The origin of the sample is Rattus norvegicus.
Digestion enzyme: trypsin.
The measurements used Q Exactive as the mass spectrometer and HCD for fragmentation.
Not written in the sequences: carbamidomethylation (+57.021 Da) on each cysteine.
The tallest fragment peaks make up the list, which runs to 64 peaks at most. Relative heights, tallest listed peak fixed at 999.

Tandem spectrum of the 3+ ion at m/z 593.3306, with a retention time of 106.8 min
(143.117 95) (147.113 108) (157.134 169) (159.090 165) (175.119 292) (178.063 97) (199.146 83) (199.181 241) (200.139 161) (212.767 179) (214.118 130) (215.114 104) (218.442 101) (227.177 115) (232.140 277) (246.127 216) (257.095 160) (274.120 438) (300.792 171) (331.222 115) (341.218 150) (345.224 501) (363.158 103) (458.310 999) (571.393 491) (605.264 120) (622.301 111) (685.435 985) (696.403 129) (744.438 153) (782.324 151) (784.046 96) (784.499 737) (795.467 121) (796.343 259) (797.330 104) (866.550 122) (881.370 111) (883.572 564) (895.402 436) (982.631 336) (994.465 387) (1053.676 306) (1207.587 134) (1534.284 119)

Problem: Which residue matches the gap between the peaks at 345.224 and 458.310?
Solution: That is a gap of 113.086, so it matches leucine or isoleucine (L/I) (residue mass 113.084).

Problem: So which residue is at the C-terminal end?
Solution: Residue: arginine (R).

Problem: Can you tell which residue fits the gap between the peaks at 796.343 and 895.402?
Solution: A gap of 99.059 fits valine (V), residue mass 99.068.

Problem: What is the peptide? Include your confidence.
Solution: LCQEGHAVVVNILIGR
Confidence: 0.99

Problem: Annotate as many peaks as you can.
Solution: 175.12: y1, 199.18: int IL-CO, 214.12: int VN, 215.11: y2-NH3, 227.18: int IL, 232.14: y2, 246.13: a2, 274.12: b2, 341.22: int NIL, 345.22: y3, 363.16: b6++, 458.31: y4, 571.39: y5, 685.44: y6, 784.50: y7, 796.34: b7, 866.55: y8-NH3, 883.57: y8, 895.40: b8, 982.63: y9, 994.47: b9, 1053.68: y10, 1207.59: b11

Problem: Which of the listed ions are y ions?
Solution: y1, y2, y3, y4, y5, y6, y7, y8, y9 and y10.

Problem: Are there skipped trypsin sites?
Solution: Missed cleavages: none.

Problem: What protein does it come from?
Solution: 2-hydroxyacyl-CoA lyase 2 (Ilvbl, A6K931), residues 647 to 662 (not unique: other genes encoding it, 1).